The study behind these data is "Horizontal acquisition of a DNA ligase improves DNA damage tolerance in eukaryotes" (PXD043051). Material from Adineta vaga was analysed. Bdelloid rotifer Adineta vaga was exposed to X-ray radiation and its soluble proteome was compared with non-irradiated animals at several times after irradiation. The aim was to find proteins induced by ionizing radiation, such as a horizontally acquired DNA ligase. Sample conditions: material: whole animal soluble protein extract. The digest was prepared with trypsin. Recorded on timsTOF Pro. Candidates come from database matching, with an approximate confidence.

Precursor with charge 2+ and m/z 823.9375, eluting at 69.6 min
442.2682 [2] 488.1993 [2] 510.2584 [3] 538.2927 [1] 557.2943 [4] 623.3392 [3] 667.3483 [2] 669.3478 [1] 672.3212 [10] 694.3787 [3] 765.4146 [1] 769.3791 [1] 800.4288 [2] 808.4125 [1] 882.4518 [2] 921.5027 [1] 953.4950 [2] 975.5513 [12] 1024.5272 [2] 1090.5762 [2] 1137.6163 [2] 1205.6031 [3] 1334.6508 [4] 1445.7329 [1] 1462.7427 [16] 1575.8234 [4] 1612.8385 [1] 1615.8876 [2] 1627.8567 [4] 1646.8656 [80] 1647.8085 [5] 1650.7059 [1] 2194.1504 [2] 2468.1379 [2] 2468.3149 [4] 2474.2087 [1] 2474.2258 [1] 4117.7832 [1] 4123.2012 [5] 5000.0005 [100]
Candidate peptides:
* ALKEDDPLAAIESFK | 99%
Molecular formula: C74H119N17O25 | Intensity explained: 53% | Bonds covered: 11 of 14 | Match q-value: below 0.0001 | Measured neutral mass: 1645.860 Da | Order taken from the database: E12-K15
Annotation: 442.2682 b4, 488.1993 internal KEDD, 510.2584 y4, 557.2943 b5, 623.3392 y5, 672.3212 b6, 694.3787 y6, 765.4146 y7, 769.3791 b7, 882.4518 b8, 953.4950 b9, 975.5513 y9, 1024.5272 b10, 1090.5762 y10, 1137.6163 b11, 1205.6031 y11, 1334.6508 y12, 1445.7329 y13-NH3, 1462.7427 y13, 1575.8234 y14, 1646.8656 parent